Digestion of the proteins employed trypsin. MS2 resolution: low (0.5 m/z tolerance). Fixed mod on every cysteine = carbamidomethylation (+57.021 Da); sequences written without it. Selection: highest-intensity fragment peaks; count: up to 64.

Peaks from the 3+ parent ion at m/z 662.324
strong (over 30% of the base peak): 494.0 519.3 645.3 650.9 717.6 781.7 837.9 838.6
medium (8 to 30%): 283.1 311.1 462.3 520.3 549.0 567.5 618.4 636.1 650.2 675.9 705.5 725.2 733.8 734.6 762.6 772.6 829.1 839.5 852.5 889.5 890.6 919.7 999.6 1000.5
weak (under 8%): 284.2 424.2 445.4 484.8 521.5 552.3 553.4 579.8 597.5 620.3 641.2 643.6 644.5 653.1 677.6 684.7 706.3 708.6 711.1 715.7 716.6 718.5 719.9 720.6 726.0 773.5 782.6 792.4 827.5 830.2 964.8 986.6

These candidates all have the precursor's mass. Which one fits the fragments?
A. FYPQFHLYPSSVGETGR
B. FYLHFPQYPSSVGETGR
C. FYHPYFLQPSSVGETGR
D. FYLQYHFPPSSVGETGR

Candidate D.

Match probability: 99%
Interpreted peaks:
462.3,y4
519.3,y5
618.4,y6
705.5,y7
792.4,y8
889.5,y9
445.4,y9 2+
986.6,y10
494.0,y10 2+
567.5,y11 2+
636.1,y12 2+
717.6,y13 2+
781.7,y14 2+
837.9,y15 2+
919.7,y16 2+
311.1,b2
424.2,b3
552.3,b4
852.5,b6
999.6,b7
549.0,b8 2+
597.5,b9 2+
733.8,b12 2+
762.6,b13 2+
772.6,y14-H2O 2+
829.1,y15-H2O 2+
283.1,a2
520.3,y5 isotope
706.3,y7 isotope
1000.5,b7 isotope